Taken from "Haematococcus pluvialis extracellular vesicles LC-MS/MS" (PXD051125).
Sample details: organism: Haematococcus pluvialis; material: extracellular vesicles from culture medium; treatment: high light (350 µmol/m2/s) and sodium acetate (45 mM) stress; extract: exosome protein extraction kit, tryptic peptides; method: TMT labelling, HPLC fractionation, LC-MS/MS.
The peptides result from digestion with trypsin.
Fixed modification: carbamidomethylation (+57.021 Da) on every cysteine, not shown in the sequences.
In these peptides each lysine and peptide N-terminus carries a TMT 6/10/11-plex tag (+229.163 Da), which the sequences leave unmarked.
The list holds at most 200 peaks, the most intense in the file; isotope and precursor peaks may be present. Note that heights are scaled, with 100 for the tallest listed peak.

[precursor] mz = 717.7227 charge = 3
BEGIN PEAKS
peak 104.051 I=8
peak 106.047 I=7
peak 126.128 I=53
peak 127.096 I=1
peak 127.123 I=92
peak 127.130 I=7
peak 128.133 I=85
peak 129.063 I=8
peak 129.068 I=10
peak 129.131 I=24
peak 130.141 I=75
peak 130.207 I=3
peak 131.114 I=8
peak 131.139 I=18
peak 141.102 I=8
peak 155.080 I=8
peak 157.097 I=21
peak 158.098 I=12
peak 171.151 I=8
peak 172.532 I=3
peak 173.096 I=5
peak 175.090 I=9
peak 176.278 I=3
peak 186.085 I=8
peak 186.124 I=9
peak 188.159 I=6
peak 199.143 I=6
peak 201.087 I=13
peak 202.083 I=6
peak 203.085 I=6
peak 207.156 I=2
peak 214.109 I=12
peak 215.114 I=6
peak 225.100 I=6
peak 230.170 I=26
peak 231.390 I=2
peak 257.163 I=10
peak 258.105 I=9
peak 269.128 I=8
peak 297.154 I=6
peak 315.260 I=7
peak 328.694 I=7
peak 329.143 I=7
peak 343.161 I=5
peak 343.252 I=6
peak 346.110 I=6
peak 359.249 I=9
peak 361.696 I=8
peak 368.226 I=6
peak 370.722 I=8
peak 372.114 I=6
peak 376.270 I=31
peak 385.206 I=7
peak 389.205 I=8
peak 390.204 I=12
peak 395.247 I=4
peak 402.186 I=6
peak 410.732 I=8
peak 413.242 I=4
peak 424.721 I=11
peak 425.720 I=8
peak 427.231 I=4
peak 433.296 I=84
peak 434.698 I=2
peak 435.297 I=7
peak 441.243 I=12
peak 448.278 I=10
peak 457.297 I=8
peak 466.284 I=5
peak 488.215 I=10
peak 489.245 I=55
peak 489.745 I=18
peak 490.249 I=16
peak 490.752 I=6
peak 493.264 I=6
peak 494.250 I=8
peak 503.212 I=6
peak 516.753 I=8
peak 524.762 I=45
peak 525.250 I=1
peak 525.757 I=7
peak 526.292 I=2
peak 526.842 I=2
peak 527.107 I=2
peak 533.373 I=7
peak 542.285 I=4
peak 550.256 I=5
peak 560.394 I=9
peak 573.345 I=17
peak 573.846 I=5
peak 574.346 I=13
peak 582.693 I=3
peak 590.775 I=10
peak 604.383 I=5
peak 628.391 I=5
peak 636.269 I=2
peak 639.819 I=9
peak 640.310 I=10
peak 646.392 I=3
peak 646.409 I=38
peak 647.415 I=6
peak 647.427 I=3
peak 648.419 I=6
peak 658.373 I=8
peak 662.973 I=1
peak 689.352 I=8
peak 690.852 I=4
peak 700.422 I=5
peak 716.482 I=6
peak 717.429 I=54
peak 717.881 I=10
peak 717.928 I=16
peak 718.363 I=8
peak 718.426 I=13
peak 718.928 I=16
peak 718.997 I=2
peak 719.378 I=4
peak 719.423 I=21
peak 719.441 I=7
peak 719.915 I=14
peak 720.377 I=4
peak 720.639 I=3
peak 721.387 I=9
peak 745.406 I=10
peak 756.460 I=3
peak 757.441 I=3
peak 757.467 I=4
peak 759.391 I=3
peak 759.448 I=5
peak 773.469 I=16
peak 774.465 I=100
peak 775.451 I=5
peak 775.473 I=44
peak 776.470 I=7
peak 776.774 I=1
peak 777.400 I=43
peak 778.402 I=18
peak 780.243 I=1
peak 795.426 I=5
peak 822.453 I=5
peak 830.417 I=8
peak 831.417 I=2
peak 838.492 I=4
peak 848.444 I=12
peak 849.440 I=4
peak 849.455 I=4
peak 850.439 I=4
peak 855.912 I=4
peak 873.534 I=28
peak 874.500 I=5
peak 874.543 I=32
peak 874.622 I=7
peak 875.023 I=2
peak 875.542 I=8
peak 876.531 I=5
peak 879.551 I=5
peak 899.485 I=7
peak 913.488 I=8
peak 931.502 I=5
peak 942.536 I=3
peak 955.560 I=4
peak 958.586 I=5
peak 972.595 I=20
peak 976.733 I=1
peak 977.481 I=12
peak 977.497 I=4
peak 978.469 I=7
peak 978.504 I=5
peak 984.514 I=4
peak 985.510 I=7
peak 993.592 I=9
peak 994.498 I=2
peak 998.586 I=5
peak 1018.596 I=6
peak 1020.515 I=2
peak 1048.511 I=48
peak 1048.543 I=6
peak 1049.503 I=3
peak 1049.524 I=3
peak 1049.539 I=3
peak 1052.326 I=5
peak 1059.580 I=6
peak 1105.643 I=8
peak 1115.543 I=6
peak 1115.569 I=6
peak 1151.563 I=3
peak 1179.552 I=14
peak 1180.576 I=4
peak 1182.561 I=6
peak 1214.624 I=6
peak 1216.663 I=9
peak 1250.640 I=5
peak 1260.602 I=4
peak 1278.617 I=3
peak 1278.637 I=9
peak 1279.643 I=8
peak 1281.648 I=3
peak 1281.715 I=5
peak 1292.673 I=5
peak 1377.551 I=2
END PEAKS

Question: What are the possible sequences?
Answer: ITEM[Oxidation]GAEAMVVGANVGK (0.99)

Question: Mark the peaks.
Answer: {"104.051": "Imm-M", "126.128": "reporter", "127.123": "reporter", "127.130": "reporter", "128.133": "reporter", "129.131": "reporter", "130.141": "reporter", "131.139": "reporter", "230.170": "cleaved tag", "315.260": "a1", "329.143": "int(GAEA)", "343.252": "b1", "359.249": "y1-NH3", "376.270": "y1", "433.296": "y2", "573.345": "b3", "574.346": "b3 iso1", "646.409": "y4", "647.415": "y4 iso1", "700.422": "y5-NH3", "757.441": "y6-NH3", "759.391": "b5-H2O", "774.465": "y6", "775.473": "y6 iso1", "776.470": "y6 iso2", "777.400": "b5", "778.402": "b5 iso1", "830.417": "b6-H2O", "831.417": "b6-H2O iso1", "848.444": "b6", "849.440": "b6 iso1", "849.455": "b6 iso1", "850.439": "b6 iso2", "873.534": "y7", "955.560": "y8-NH3", "972.595": "y8", "977.481": "b7", "984.514": "b8-CH4SO", "1020.515": "a8", "1048.511": "b8", "1049.524": "b8 iso1", "1151.563": "a9", "1179.552": "b9", "1214.624": "b10-CH4SO", "1260.602": "b10-H2O", "1278.637": "b10", "1279.643": "b10 iso1"}

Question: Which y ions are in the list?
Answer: y1, y2, y4, y6, y7 and y8.

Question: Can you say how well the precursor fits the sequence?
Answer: Taking 717.7233 as the calculated m/z, the error equals -0.9 ppm.

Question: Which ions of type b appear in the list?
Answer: b1, b3, b5, b6, b7, b8, b9 and b10.

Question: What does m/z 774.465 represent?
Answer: The identity of the m/z 774.465 peak is y6: the last 6 residues (GANVGK), charge 1+.